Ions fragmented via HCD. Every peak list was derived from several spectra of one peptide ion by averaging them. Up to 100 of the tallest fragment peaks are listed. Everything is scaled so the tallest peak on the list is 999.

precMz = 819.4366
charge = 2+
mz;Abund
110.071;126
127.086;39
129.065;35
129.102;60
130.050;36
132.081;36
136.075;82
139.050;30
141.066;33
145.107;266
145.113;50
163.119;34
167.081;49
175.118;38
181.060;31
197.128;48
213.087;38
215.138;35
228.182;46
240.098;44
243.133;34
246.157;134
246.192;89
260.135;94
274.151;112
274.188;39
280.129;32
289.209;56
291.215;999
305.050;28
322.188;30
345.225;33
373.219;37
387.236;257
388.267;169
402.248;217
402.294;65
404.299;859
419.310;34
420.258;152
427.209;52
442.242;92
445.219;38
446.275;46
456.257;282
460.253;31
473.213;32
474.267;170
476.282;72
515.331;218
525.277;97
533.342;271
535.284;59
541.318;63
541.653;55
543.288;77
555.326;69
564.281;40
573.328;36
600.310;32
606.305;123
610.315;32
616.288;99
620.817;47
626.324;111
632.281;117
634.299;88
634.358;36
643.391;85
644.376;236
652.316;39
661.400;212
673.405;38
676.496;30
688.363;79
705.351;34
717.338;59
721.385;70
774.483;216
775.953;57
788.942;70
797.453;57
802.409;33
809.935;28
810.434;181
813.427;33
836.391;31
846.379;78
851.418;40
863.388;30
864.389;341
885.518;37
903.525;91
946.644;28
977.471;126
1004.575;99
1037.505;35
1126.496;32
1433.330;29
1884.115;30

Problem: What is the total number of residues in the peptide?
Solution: 11 residues.

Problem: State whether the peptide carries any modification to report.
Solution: Yes. To report: an iTRAQ 4-plex tag on the N-terminus, carbamidomethylation on C4 and an iTRAQ 4-plex tag on K11.

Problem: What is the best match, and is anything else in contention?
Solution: [iTRAQ4plex]-ELSC[Carbamidomethyl]TELQELK[iTRAQ4plex] (prob. 99%)

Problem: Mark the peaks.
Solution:
y1: 291.215
y2: 404.299
b6: 864.389
b3-H2O: 456.257
y3: 533.342
tag ion: 145.107
b2: 387.236
y4-NH3: 644.376
y3-H2O: 515.331
y5: 774.483
y4: 661.400
precursor-H2O(2+): 810.434
b3: 474.267
a1: 246.157
b7: 977.471
a4: 606.305
b1: 274.151
y9(2+): 626.324
b4-H2O: 616.288
y7: 1004.575
y6: 903.525
b4: 634.299
y4-H2O: 643.391
b6-H2O: 846.379
b5-H2O: 717.338
a3: 446.275
y1-NH3: 274.188
y6-H2O: 885.518
int(EL-CO): 215.138
int(EL): 243.133
a6: 836.391

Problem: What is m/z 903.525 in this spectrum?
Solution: m/z 903.525 is identified as y6, representing the last 6 residues (ELQELK), charge 1+.